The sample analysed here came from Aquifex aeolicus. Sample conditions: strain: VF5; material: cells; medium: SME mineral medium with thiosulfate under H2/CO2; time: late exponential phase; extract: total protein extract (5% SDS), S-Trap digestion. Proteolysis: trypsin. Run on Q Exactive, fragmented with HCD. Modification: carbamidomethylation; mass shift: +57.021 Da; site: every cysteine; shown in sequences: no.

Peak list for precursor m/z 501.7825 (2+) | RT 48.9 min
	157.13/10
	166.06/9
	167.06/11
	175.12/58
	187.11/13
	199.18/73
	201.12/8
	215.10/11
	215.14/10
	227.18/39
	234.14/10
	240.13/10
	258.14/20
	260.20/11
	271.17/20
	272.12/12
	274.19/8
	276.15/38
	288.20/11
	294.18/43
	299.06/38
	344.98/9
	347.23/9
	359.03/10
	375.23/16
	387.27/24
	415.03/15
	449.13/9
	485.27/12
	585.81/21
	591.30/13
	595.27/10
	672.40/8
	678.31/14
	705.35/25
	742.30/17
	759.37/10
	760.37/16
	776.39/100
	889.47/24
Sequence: ILANTDSIR 0.99
Modified residues: none
Elemental formula: C42H75N13O15
Theoretical neutral mass: 1001.5506 Da
Share of listed intensity explained: 48%
Bond coverage: 7 of 8
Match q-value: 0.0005
Protein: Lysine--tRNA ligase (lysS, O67258)
Precursor neutral mass: 1001.550 Da
Order not shown by the fragments: T5-D6
What each peak is:
- 175.12: y1
- 199.18: a2
- 201.12: SI internal
- 227.18: b2
- 271.17: y2-NH3
- 288.20: y2
- 375.23: y3
- 591.30: y5
- 705.35: y6
- 759.37: y7-NH3
- 776.39: y7
- 889.47: y8